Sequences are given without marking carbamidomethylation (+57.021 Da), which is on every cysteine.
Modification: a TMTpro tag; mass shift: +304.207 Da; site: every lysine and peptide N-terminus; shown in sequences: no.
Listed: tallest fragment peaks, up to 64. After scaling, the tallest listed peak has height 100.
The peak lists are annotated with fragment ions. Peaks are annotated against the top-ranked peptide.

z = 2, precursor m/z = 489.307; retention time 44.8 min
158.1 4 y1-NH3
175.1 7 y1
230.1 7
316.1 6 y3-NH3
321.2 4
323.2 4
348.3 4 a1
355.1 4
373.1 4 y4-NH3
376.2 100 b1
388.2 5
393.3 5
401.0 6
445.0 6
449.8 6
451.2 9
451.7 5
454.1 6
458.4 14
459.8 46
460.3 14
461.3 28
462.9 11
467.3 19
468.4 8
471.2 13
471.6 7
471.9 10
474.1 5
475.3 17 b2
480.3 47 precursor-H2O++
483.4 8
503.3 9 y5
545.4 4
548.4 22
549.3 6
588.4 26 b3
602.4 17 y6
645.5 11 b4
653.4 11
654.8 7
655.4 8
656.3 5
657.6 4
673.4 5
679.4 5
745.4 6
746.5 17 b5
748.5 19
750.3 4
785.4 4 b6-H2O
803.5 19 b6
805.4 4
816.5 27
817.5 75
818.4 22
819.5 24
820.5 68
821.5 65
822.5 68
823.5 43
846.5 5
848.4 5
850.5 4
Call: AVIGTGR
Match probability: 0.99
Alternatives: none close
Mods: only the fixed ones
Chemical formula: C36[13C]7H77N11[15N]2O12
Monoisotopic mass: 976.5990 Da
Intensity explained: 28%
Bond coverage: 6 of 6
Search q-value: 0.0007
Neutral mass: 976.599 Da
Order not shown by the fragments: none

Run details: The sample derives from Streptomyces formicae. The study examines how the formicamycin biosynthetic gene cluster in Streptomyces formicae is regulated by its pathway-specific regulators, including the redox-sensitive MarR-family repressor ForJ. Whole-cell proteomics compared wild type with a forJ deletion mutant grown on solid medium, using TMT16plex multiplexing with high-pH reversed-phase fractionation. Conditions of this sample: material: whole-cell biomass; medium: SFM agar; time: 5 days growth. The digest was prepared with trypsin. Setup: Orbitrap Eclipse, CID. Fragment m/z values are accurate only to about 0.5.